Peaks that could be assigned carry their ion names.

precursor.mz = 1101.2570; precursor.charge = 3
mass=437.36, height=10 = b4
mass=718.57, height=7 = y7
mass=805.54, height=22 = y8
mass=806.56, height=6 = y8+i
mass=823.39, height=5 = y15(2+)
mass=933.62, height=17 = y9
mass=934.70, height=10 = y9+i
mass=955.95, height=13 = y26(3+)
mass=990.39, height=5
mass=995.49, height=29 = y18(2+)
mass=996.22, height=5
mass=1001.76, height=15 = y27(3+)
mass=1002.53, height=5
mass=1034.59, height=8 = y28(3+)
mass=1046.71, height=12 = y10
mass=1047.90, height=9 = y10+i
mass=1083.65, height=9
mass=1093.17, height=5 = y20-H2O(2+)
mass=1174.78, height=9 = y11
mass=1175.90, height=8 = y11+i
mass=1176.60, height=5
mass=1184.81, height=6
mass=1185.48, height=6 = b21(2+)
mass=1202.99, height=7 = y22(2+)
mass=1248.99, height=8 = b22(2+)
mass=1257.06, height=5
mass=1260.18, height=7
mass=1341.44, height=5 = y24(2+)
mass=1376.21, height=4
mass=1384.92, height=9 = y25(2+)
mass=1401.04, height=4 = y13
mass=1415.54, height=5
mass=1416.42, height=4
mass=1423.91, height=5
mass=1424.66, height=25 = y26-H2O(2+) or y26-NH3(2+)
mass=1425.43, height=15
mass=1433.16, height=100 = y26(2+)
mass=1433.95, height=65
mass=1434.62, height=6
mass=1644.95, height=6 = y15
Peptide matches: {"SIVHPSYNSNTLNN[+0.9840]DIMLIKLKSAASLNSR": "25%", "SIVHPSYNSNTLN[+0.9840]NDIMLIKLKSAASLNSR": "20%", "SIVHPSYNSNTLNNDIMLIKLKSAASLNSR at M+1": "20%", "SIVHPSYNSN[+0.9840]TLNNDIMLIKLKSAASLNSR": "10%", "anything else": "25%"}

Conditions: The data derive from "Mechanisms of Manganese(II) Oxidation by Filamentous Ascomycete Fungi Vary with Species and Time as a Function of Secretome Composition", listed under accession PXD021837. Protease for the digest: trypsin. Instrument for these spectra: LTQ Orbitrap. Expect fragment mass errors of up to 0.5 m/z.